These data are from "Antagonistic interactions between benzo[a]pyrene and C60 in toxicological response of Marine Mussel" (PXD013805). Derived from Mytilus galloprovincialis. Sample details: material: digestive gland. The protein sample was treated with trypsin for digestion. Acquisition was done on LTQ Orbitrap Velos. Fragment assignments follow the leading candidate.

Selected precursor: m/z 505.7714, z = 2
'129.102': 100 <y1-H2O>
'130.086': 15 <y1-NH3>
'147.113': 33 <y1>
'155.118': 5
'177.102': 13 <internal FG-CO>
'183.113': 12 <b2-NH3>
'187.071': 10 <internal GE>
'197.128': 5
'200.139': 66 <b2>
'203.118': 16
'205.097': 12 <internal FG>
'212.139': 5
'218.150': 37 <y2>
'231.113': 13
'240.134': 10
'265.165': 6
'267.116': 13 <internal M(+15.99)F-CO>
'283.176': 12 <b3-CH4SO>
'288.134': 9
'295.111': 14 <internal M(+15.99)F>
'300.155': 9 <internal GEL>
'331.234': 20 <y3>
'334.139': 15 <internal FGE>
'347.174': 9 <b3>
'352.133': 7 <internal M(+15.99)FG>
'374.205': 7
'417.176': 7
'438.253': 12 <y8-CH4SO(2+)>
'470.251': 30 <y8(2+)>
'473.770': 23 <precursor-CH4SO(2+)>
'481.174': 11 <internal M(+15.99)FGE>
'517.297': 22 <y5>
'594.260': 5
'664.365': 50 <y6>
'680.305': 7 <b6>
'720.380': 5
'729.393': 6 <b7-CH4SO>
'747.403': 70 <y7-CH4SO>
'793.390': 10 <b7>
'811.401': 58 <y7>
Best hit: AKM(+15.99)FGELAK (prob. 99%)
Modifications: oxidation on M3
Monoisotopic mass: 1009.5267 Da
Mass error: +1.6 ppm
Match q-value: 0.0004
Neutral mass: 1009.528 Da
Order taken from the database: G5-E6